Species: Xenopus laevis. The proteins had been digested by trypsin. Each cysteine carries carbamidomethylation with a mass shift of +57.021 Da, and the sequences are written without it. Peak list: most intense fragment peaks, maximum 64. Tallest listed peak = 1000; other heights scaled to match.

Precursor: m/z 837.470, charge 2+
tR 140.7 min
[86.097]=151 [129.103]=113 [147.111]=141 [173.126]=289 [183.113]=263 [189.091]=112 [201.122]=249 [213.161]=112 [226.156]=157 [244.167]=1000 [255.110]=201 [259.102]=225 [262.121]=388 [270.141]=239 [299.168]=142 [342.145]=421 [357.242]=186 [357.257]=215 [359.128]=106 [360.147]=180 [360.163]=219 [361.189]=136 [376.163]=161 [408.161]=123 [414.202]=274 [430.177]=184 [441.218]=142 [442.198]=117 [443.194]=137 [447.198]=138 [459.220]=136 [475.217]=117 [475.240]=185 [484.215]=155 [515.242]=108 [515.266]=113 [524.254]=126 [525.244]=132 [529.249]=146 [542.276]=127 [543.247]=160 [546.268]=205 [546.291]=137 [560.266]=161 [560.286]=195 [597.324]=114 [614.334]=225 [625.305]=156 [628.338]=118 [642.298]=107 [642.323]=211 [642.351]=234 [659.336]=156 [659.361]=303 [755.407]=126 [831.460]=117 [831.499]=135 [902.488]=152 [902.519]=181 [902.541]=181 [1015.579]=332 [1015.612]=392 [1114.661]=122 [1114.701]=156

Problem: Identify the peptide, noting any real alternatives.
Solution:
1. VTSGNTVIANFNVLPK (prob. 99%)

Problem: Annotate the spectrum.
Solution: 244.167 (y2); 1015.579 (y9); 173.126 (a2); 183.113 (b2-H2O); 201.122 (b2); 270.141 (b3-H2O); 259.102 (int. SGN); 357.257 (y3); 902.519 (y8); 360.147 (int. TSGN); 560.266 (b6); 376.163 (int. NFN); 543.247 (b6-NH3); 226.156 (y2-H2O); 659.336 (b7); 86.097 (Imm-L/I); 299.168 (int. IAN); 441.218 (b5-H2O); 147.111 (y1); 447.198 (int. ANFN); 361.189 (int. FNV); 459.220 (b5); 542.276 (b6-H2O); 755.407 (b8-NH3); 1114.661 (y10); 831.460 (y7); 442.198 (b5-NH3); 129.103 (y1-H2O); 642.298 (b7-NH3)

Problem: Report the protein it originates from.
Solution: Ovostatin (LOC108695711, A0A8J1LBQ8), residues 1270 to 1285; the same sequence is also encoded elsewhere (other genes: 1).

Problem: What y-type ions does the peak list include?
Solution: y1, y2, y3, y7, y8, y9 and y10.

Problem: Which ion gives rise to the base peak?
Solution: You are looking at y2 at m/z 244.167, which corresponds to the last 2 residues (PK), charge 1+.